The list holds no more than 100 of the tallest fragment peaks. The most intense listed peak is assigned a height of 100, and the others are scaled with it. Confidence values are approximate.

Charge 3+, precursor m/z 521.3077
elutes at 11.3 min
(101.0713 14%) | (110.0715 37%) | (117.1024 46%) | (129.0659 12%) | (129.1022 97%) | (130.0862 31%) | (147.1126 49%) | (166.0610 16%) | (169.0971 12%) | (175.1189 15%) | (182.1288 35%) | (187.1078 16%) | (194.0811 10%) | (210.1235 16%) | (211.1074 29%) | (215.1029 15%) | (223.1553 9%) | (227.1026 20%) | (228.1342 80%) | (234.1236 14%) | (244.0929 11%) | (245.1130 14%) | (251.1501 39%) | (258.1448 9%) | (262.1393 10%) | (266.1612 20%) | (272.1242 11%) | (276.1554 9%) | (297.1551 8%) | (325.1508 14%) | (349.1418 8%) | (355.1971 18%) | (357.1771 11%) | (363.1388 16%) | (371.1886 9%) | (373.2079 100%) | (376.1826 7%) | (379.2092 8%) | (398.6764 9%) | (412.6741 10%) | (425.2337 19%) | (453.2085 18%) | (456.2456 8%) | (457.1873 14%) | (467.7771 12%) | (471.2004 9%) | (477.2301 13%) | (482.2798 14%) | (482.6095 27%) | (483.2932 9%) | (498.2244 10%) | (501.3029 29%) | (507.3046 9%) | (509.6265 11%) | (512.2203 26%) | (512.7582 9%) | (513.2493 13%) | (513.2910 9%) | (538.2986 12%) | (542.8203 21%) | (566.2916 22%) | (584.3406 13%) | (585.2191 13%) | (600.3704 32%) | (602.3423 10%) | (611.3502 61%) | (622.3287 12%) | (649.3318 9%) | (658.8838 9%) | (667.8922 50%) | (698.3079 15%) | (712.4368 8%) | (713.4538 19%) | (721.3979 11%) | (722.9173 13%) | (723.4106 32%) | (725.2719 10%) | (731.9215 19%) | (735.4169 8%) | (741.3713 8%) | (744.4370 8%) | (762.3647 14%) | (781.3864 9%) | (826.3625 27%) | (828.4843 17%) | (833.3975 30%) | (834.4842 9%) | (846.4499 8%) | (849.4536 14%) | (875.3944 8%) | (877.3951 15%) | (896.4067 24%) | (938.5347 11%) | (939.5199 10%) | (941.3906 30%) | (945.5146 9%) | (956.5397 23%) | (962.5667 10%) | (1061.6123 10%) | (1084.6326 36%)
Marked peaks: y1 147.1126; y2 276.1554; y3 373.2079; y3++ 187.1078; y4 501.3029; y5 600.3704; y6 713.4538; y7 828.4843; y8 956.5397; y9 1084.6326; y9++ 542.8203; y10++ 611.3502; y11++ 667.8922; y12++ 731.9215; b2 228.1342; b7 849.4536; b7++ 425.2337; b9 1061.6123; y1-H2O 129.1022; y1-NH3 130.0862; y2-H2O 258.1448; y3-H2O 355.1971; y4-H2O 483.2932; y8-H2O 938.5347; y8-NH3 939.5199; y10-H2O++ 602.3423; y11-H2O++ 658.8838; y12-H2O++ 722.9173; y12-NH3++ 723.4106; b2-H2O 210.1235; b2-NH3 211.1074; b8-NH3 945.5146; internal IH-CO 223.1553; internal PE 227.1026; internal QD 244.0929; internal IH 251.1501; internal HK 266.1612; internal QDI 357.1771; internal QIH 379.2092; internal QDIV 456.2456; internal QIHK 507.3046; immonium Q 101.0713; immonium H 110.0715
Best hit: VQIHKQDIVKPEK
ID confidence: almost certain
Other possibilities: none in contention
PTMs: none
Formula: C70H120N20O20
Calculated monoisotopic mass: 1560.8988 Da
Error: +1.6 ppm
Matched intensity: 58%
Bond coverage: 12 of 12
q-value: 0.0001
Source protein: Triadin (TRDN, Q13061)
Taxon: Homo sapiens
Measured neutral mass: 1560.901 Da
Residues whose order the peaks leave open: none

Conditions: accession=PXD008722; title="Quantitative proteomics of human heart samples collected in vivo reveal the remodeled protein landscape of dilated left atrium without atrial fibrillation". Biological source: Homo sapiens. The protease used was trypsin. Instrument: Q Exactive, HCD.